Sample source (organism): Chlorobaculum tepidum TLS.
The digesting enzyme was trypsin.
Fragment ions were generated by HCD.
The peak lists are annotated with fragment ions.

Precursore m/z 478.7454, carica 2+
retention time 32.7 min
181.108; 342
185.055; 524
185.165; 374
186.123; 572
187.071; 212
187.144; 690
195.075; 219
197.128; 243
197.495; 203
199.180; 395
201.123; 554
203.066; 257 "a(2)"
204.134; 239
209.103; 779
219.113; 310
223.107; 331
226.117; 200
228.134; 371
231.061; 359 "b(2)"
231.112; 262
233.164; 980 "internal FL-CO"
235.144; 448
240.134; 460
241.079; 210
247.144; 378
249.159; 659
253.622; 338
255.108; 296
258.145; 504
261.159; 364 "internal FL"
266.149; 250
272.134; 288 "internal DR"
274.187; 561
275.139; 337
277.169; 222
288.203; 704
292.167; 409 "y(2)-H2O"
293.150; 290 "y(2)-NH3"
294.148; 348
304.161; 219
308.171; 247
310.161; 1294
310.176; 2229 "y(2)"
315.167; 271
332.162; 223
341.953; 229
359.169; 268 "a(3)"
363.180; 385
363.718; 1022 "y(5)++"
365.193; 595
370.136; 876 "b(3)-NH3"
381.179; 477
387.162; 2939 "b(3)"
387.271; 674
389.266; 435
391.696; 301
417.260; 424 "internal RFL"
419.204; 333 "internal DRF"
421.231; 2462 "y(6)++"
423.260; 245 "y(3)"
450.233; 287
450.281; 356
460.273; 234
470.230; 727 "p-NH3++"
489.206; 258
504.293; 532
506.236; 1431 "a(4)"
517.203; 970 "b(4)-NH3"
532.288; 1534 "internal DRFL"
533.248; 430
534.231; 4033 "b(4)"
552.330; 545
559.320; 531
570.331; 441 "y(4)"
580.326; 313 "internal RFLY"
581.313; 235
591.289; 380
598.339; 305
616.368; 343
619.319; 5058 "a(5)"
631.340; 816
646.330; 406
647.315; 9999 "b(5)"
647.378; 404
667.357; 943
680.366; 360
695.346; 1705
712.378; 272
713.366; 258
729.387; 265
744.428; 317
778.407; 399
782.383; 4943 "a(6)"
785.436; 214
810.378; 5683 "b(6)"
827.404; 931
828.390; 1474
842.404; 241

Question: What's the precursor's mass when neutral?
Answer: Neutral mass: 955.476 Da; formula: (m/z − 1.00728) × 2.

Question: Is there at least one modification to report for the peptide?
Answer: Nope.

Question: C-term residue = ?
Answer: Lysine (K)

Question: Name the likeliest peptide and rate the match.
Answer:
  DDRFLYK, probability 0.99

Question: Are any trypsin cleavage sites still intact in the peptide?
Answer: The sequence shows 1: after R3.